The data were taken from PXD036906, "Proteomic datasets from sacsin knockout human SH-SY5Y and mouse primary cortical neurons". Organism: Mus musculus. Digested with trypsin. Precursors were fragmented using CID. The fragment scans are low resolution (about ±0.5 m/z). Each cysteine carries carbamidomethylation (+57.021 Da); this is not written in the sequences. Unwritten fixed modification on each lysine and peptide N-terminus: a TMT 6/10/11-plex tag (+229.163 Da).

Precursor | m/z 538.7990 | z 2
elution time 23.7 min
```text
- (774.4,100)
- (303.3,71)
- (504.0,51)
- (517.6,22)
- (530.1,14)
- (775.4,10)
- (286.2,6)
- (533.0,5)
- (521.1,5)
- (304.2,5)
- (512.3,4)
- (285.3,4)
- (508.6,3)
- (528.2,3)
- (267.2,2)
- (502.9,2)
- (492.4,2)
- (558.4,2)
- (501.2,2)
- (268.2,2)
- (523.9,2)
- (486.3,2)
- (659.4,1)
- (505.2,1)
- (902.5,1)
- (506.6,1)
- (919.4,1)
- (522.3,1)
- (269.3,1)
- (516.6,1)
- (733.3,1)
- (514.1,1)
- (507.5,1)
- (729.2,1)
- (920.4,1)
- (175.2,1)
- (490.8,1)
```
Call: NTLTDQR
Confidence: strong
Mods: only the fixed ones
Theoretical neutral mass: 1075.5825 Da
Bonds covered: 3 of 6
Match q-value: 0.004
Source protein: 52 kDa repressor of the inhibitor of the protein kinase (Thap12, Q9CUX1)
Residues: 707-713
Organism: Mus musculus
Precursor neutral mass: 1075.583 Da
Stretches of unproven order: N1-T4
Labelled peaks:
y2: 303.3
b4: 659.4
b5: 774.4
b6: 902.5
y2-H2O: 285.3
y2-NH3: 286.2
b5 iso1: 775.4